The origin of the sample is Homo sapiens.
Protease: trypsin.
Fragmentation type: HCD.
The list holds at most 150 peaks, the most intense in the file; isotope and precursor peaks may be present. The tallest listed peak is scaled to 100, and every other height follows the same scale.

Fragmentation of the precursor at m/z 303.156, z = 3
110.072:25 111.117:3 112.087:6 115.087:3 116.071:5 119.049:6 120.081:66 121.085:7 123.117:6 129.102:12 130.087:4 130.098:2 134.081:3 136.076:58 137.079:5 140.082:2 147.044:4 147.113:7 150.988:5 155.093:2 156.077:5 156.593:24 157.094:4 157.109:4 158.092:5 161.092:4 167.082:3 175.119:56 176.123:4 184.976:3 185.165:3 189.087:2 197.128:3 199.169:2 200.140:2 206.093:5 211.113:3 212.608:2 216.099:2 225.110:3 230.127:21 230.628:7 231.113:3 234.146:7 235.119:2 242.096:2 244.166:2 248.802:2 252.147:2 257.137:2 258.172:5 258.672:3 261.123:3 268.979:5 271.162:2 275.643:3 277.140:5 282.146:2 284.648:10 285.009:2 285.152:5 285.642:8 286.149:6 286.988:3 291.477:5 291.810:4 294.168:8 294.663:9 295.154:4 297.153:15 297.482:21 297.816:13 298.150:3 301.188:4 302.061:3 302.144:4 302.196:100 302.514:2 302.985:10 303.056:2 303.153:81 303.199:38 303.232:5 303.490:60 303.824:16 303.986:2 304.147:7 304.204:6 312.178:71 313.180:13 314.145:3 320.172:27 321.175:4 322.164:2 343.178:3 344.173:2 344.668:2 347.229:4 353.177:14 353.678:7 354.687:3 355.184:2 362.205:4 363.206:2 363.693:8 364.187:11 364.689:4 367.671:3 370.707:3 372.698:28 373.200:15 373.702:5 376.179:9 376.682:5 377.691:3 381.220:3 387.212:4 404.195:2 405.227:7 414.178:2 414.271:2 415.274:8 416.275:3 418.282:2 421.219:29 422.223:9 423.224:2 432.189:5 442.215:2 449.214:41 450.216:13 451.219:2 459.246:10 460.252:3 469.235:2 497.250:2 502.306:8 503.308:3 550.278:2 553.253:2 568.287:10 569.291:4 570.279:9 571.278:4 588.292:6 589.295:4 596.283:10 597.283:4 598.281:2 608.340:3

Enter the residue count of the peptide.
Length: 6 residues.

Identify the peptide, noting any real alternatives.
YREFHR, probability 0.90

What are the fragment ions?
110.07: H immonium
112.09: R-NH3 immonium
120.08: F immonium
121.09: F immonium M+1
136.08: Y immonium
137.08: Y immonium M+1
156.59: y2++
157.09: y2++ M+1
157.11: y1-H2O
158.09: y1-NH3
175.12: y1
176.12: y1 M+1
225.11: b3++
230.13: y3++
230.63: y3++ M+1
248.80: y5+++
285.64: y4-H2O++
286.15: int RE
294.17: y2-H2O
295.15: y2-NH3
297.15: precursor-H2O+++
297.48: precursor-NH3+++
297.82: precursor-NH3+++ M+1
298.15: precursor-NH3+++ M+2
303.15: precursor+++
303.49: precursor+++ M+1
303.82: precursor+++ M+2
312.18: y2
313.18: y2 M+1
320.17: b2
321.18: b2 M+1
363.69: y5-H2O++
364.19: y5-NH3++
364.69: y5-NH3++ M+1
372.70: y5++
373.20: y5++ M+1
373.70: y5++ M+2
414.18: int EFH
421.22: a3
422.22: a3 M+1
423.22: a3 M+2
432.19: b3-NH3
442.22: y3-NH3
449.21: b3
450.22: b3 M+1
451.22: b3 M+2
459.25: y3
460.25: y3 M+1
568.29: a4
569.29: a4 M+1
570.28: y4-H2O
571.28: y4-H2O M+1
588.29: y4
589.30: y4 M+1
596.28: b4
597.28: b4 M+1
598.28: b4 M+2